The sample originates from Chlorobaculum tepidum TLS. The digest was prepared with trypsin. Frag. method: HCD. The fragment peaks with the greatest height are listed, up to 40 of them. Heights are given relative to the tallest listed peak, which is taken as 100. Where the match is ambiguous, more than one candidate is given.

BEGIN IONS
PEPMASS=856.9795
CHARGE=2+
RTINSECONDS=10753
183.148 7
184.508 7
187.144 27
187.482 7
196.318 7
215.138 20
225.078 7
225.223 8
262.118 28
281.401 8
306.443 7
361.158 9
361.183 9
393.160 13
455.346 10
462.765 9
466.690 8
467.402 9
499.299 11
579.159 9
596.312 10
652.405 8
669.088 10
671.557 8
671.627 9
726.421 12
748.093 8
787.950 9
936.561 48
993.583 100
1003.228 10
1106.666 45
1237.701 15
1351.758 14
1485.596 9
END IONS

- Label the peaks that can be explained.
  499.299 y5, 726.421 y7 +IN, 936.561 y9 +PI, 993.583 y10 +G, 1106.666 y11 +L, 1237.701 y12 +M, 1351.758 y13 +N, 215.138 b2 +TI, 596.312 y6-NH3, 187.144 a2, 262.118 int(FN), 393.160 int(FNM)

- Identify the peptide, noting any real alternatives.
  #1 TIFNMLGPIINPAGVR (prob. 99%)